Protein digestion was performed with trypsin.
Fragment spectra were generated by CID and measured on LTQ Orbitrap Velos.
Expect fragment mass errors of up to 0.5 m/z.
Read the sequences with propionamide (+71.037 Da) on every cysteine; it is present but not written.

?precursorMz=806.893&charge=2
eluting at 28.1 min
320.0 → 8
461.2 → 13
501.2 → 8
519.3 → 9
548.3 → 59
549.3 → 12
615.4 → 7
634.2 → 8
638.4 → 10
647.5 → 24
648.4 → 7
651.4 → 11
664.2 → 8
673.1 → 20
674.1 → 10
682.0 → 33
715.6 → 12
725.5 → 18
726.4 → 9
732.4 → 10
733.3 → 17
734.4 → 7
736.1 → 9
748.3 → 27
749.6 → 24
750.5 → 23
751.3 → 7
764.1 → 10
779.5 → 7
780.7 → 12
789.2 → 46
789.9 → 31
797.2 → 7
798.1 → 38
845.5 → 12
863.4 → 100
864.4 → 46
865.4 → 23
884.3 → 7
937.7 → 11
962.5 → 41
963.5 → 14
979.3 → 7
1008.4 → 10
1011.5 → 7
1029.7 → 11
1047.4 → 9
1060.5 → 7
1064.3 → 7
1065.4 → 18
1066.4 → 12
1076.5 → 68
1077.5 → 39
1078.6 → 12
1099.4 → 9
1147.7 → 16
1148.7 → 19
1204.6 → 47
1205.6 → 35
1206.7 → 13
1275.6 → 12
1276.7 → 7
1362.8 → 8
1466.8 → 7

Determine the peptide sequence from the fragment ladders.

Since the precursor at m/z 806.893 has charge 2+, its neutral mass is 1611.771 Da.

The y-ion series, read from the C-terminus, with a start of 19.018 (water plus a proton):
y(n) 461.2: +442.2 = residues not identified by this step
y(n) 548.3: +87.1 = S
y(n) 647.5: +99.2 = V
y(n) 748.3: +100.8 = T
y(n) 863.4: +115.1 = D
y(n) 962.5: +99.1 = V
y(n) 1076.5: +114.0 = N
y(n) 1147.7: +71.2 = A
y(n) 1204.6: +56.9 = G
y(n) 1275.6: +71.0 = A
y(n) 1362.8: +87.2 = S
Gap from the last y ion to MH+: 250.0 = possibly H + L/I, or S + Y

b series, read from the N-terminus, starting from a proton (1.007):
b(n) 651.4: +650.4 = residues not identified by this step
b(n) 1065.4: +414.0 = residues not identified by this step
b(n) 1466.8: +401.4 = residues not identified by this step
Final b -> MH+ less water: 128.0 = K/Q

Between the cleavages of b 1466.8 and y 461.2, by the precursor mass: 314.2 = possibly K/Q + W

Putting the steps together: [250.0]SAGANVDTVS[314.2](K/Q). This is not a full sequence.

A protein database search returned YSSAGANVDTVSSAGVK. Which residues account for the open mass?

YS weighs 250.095, for the gap of 250.0.
SAGV weighs 314.159, for the gap of 314.2.
Its calculated mass is 1611.774 Da, and the precursor gives 1611.771.

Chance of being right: 0.99
Matched peaks: 863.4 y9; 1076.5 y11; 548.3 y6; 1204.6 y13; 864.4 y9 13C; 962.5 y10; 1077.5 y11 13C; 798.1 p-H2O++; 1205.6 y13 13C; 682.0 y15++; 748.3 y8; 647.5 y7; 725.5 y16++; 1065.4 b11; 733.3 b8-NH3; 1147.7 y12; 963.5 y10 13C; 461.2 y5; 549.3 y6 13C; 1066.4 b11 13C; 845.5 y9-H2O; 1275.6 y14; 651.4 b7; 638.4 y14++; 732.4 b8-H2O; 519.3 b6-H2O; 1047.4 b11-H2O; 320.0 b3-H2O; 634.2 b7-NH3; 1362.8 y15; 1276.7 y14 13C; 734.4 b8-NH3 13C; 648.4 y7 13C; 1466.8 b16